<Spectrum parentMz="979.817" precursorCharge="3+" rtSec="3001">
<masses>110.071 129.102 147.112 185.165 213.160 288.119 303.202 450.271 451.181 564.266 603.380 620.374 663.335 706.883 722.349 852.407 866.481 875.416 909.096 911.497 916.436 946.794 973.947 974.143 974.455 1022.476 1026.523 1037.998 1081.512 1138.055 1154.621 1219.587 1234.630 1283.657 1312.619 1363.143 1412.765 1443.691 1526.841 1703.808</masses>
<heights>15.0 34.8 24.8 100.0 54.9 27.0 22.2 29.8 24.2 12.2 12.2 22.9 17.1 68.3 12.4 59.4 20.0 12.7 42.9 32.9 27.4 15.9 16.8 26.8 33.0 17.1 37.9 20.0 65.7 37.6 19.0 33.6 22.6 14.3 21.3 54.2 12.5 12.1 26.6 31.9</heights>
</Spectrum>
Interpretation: VLTGEYISKDGAPYC(cam)EKDYQGLFGVK
Probability: 99%
Modifications: carbamidomethylation on C15 | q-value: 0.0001 | Measured neutral mass: 2936.429 Da | Stretches of unproven order: G4-E5, G11-A12, P13-Y14, Y19-Q20, G21-L22, G24-V25
Identified fragments:
m/z 147.112: y1
m/z 303.202: y3
m/z 450.271: y4
m/z 620.374: y6
m/z 911.497: y8
m/z 1026.523: y9
m/z 1154.621: y10
m/z 1283.657: y11
m/z 1443.691: y12
m/z 722.349: y12 2+
m/z 1703.808: y14
m/z 852.407: y14 2+
m/z 916.436: y16 2+
m/z 973.947: y17 2+
m/z 1037.998: y18 2+
m/z 1081.512: y19 2+
m/z 1138.055: y20 2+
m/z 1219.587: y21 2+
m/z 1312.619: y23 2+
m/z 875.416: y23 3+
m/z 1363.143: y24 2+
m/z 909.096: y24 3+
m/z 946.794: y25 3+
m/z 213.160: b2
m/z 663.335: b6
m/z 1234.630: b12
m/z 129.102: y1-H2O
m/z 185.165: a2
m/z 974.143: p-NH3 3+
m/z 288.119: TGE internal
m/z 451.181: TGEY internal
m/z 974.455: y17 2+ isotope

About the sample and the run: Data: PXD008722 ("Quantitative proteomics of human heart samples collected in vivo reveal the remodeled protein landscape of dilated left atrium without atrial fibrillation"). The analysed material came from Homo sapiens. Recorded for this sample: material: right atrium biopsy; clinical group: mitral valve regurgitation; fraction: 4. Digestion enzyme: trypsin. The mass spectrometer used was Q Exactive, with HCD as the fragmentation method.